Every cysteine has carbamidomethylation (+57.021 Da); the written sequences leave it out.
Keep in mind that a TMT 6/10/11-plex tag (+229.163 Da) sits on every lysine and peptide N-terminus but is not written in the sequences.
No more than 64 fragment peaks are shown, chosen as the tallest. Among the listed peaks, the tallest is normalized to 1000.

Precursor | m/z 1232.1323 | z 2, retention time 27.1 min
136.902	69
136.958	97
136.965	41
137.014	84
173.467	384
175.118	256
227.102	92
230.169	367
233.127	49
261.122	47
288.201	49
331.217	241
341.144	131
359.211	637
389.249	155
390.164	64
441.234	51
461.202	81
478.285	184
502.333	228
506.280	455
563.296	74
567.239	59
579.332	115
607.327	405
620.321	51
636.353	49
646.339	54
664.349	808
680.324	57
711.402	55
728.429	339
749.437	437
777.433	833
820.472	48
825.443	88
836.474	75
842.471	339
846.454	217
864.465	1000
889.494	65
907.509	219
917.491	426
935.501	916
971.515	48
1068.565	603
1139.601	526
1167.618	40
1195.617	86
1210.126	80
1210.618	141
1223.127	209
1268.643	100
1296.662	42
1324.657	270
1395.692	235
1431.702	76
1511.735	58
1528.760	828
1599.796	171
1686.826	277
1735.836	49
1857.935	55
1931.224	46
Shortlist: {"EFTGISAPYEAPENPEITIR": "near certain, 99%"}
Modified residues: only the fixed ones
Chemical formula: C108[13C]4H172N25[15N]O36
Monoisotopic mass: 2462.2532 Da
Mass error: -1.3 ppm
Intensity explained: 91%
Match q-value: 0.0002
Protein's organism: Chaetomium thermophilum
Measured neutral mass: 2462.250 Da
Residues the ladder does not order: P15-E16
Matched peaks:
mz,ion
175.118,y1
288.201,y2
389.249,y3
502.333,y4
728.429,y6
842.471,y7
971.515,y8
1068.565,y9
1139.601,y10
1268.643,y11
1431.702,y12
1528.760,y13
1599.796,y14
1686.826,y15
359.211,b1
506.280,b2
607.327,b3
664.349,b4
777.433,b5
864.465,b6
935.501,b7
1195.617,b9
1324.657,b10
1395.692,b11
1735.836,b14
711.402,y6-NH3
825.443,y7-NH3
1511.735,y13-NH3
646.339,b4-H2O
846.454,b6-H2O
917.491,b7-H2O
331.217,a1
478.285,a2
579.332,a3
636.353,a4
749.437,a5
836.474,a6
907.509,a7
1167.618,a9
1296.662,a10
1223.127,precursor-H2O++
227.102,int(PE)
233.127,int(PY-CO)
261.122,int(PY)
341.144,int(PEN)
390.164,int(PYE)
441.234,int(PEIT)
461.202,int(APYE)
567.239,int(PENPE)
680.324,int(PENPEI)
230.169,whole tag

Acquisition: Species sampled: Thermochaetoides thermophila. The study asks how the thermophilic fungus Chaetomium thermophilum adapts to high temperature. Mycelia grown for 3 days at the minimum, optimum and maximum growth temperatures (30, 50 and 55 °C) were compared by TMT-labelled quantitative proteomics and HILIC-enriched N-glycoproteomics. The proteins underwent trypsin digestion. Instrument used: Q Exactive Plus. Fragmentation used: HCD.